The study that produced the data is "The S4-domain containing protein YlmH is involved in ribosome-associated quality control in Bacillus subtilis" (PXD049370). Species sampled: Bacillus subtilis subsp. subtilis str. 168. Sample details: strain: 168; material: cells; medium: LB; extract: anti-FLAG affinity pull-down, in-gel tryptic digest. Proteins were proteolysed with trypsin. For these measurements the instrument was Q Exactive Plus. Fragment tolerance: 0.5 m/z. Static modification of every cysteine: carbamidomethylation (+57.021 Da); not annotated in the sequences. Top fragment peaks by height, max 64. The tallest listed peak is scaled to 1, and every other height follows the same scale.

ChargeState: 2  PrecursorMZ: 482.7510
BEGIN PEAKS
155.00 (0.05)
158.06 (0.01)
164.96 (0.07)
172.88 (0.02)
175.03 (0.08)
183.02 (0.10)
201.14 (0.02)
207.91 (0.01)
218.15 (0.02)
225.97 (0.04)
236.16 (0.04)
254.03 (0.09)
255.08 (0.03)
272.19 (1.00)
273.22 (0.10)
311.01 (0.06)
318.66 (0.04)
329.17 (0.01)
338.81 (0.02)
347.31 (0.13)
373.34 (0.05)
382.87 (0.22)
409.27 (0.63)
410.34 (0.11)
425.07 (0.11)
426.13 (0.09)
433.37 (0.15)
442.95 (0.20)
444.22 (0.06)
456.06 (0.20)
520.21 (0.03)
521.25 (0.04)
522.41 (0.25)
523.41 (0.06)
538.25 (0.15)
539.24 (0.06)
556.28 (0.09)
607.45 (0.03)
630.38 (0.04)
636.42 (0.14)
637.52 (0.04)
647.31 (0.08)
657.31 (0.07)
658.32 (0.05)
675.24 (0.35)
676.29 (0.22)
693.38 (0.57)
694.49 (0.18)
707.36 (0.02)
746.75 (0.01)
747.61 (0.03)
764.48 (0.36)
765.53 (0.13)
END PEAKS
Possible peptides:
#1 [+42.0106]-GTAGNIHPR | 0.85
#2 something unlisted | 0.15
PTMs: acetylation on the N-terminus | Formula: C40H65N15O13 | Theoretical neutral mass: 963.4886 Da | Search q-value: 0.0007 | Species: Bacillus subtilis | Precursor neutral mass: 963.487 Da
Identified fragments: 175.03 y1, 183.02 b2-H2O, 201.14 b2, 272.19 y2 or b3, 329.17 b4, 347.31 y6^2 or b7^2, 382.87 y7^2, 409.27 y3, 410.34 y3 iso1, 433.37 y8^2, 522.41 y4, 523.41 y4 iso1, 538.25 b6-H2O, 556.28 b6, 636.42 y5, 637.52 y5 iso1, 693.38 y6, 694.49 y6 iso1, 764.48 y7, 765.53 y7 iso1